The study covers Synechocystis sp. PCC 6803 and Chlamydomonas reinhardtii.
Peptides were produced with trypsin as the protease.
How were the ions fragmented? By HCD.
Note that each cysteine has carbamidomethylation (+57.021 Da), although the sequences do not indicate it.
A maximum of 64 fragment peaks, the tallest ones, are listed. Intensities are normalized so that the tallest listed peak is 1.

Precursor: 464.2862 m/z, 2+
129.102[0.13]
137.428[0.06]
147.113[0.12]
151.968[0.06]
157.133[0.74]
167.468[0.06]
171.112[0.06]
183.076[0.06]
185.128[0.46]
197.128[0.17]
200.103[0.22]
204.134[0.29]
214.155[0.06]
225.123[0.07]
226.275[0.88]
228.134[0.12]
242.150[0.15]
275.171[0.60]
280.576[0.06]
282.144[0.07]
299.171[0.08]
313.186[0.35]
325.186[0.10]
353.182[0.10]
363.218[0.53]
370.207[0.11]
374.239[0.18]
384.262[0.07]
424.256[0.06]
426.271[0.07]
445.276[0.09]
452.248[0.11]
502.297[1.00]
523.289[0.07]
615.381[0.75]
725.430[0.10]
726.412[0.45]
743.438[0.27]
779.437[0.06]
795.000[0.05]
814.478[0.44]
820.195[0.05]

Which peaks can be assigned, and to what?
147.11: y1 +K, 204.13: y2 +G, 275.17: y3 +A, 374.24: y4 +V, 445.28: y5 +A, 502.30: y6 +G, 615.38: y7 +L, 743.44: y8 +Q, 814.48: y9 +A, 185.13: b2 +LA, 313.19: b3 +Q, 426.27: b4 +L, 129.10: y1-H2O, 726.41: y8-NH3, 157.13: a2, 171.11: int LG, 200.10: int AQ, 214.16: int QL-CO, 228.13: int GAV, 242.15: int QL, 299.17: int QLG, 370.21: int AQLG

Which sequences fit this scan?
{"LAQLGAVAGK": "99%"}

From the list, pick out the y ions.
y1, y2, y3, y4, y5, y6, y7, y8 and y9.

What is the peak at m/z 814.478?
Peak at m/z 814.478, assigned y9: the last 9 residues (AQLGAVAGK), charge 1+.